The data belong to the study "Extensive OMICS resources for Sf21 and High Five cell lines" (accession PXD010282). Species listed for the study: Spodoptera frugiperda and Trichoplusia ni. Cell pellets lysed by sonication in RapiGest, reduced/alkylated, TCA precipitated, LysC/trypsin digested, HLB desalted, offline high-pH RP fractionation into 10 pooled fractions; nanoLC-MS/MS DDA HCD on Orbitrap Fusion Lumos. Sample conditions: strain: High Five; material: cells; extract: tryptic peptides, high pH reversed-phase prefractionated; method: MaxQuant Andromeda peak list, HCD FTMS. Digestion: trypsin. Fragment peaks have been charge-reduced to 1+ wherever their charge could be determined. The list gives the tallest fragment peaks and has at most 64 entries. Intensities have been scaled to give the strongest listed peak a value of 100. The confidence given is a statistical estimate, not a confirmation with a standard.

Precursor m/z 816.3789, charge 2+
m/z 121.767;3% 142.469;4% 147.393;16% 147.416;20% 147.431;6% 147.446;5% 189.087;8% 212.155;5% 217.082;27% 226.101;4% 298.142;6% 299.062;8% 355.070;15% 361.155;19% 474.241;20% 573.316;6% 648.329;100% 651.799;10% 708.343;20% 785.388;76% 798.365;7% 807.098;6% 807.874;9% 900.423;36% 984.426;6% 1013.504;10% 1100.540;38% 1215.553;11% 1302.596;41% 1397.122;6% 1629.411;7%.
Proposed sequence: TDLSDSIDHPTTSSR (confidence 0.99)
Theoretical neutral mass: 1630.7435 Da | Intensity explained: 71% | Backbone bonds with an ion: 8 of 14 | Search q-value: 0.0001 | Measured neutral mass: 1630.743 Da
Peak labels:
mz,ion
189.087,a2
217.082,b2
648.329,y6
651.799,y12 2+
708.343,y13 2+
785.388,y7
807.874,prec-NH3 2+
900.423,y8
984.426,b9
1013.504,y9
1100.540,y10
1215.553,y11
1302.596,y12